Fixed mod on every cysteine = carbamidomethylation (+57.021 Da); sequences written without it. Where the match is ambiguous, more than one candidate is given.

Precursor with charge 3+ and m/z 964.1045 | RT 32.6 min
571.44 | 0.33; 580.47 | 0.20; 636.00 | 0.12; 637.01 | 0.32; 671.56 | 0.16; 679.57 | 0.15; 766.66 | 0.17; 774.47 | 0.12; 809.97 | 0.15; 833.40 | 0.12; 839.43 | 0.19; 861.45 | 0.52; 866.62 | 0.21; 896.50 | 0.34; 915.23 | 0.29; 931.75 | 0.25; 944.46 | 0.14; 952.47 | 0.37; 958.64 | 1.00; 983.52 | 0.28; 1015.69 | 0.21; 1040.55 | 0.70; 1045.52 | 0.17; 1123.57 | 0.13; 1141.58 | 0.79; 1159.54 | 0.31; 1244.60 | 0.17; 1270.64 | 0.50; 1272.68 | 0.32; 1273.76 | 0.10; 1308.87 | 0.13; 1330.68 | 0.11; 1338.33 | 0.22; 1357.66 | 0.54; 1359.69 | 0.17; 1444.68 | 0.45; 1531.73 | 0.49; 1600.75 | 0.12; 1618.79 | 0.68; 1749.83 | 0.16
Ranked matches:
- SQQCRNSPSNLSSSSETGSGGSTYRQK (99%)
PTMs: only the fixed ones
Chemical formula: C112H184N40O48S
Theoretical neutral mass: 2889.2907 Da
Precursor mass error: +0.3 ppm
Explained intensity: 81%
Bond coverage: 16 of 26
Species: Pogona vitticeps
Precursor neutral mass: 2889.292 Da
Peaks accounted for: {"571.44": "y(11)^2", "580.47": "b(10)^2", "636.00": "y(12)^2", "637.01": "b(11)^2", "679.57": "y(13)^2", "766.66": "y(15)^2", "774.47": "b(6)", "809.97": "y(16)^2", "833.40": "a(7)", "839.43": "y(7)", "861.45": "b(7)", "866.62": "y(17)^2 or b(16)-18^2", "896.50": "y(8)", "983.52": "y(9)", "1015.69": "y(20)^2", "1040.55": "y(10)", "1045.52": "b(9)", "1123.57": "y(11)-18", "1141.58": "y(11)", "1159.54": "b(10)", "1244.60": "a(11)", "1270.64": "y(12)", "1272.68": "b(11)", "1273.76": "b(11)+i", "1308.87": "b(25)^2", "1338.33": "y(25)^2", "1357.66": "y(13)", "1359.69": "b(12)", "1444.68": "y(14)", "1531.73": "y(15)", "1600.75": "y(16)-18", "1618.79": "y(16)", "1749.83": "b(16)"}

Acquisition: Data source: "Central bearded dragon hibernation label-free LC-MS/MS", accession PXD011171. Derived from Pogona vitticeps. Proteolysis was carried out with trypsin. Measured on Orbitrap Fusion Lumos. Fragment m/z values are accurate only to about 0.5.